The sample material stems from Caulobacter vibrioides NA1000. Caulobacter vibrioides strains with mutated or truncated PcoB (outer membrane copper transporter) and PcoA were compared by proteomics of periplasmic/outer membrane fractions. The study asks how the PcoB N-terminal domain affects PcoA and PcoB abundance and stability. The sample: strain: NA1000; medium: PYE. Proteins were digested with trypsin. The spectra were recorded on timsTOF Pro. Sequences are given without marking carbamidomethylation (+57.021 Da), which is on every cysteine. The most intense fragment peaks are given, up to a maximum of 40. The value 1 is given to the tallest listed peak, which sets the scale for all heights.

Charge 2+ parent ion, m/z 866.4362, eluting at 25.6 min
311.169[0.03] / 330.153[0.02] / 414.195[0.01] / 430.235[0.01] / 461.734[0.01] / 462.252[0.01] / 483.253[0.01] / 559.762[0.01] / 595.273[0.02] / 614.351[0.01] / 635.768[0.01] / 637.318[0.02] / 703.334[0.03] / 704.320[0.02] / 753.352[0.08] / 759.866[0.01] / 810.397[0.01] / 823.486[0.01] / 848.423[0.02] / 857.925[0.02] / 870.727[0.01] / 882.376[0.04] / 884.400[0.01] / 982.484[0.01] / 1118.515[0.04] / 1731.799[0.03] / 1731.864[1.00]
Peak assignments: 753.352 = y_6, 882.376 = y_7 +E, 1118.515 = y_9 +HV, 559.762 = y_9++, 595.273 = y_10++ +A, 614.351 = b_6, 857.925 = prec-NH3++, 1731.864 = prec
Plausible peptides:
#1 ITINTAHVEYETANR [tentative, 60%]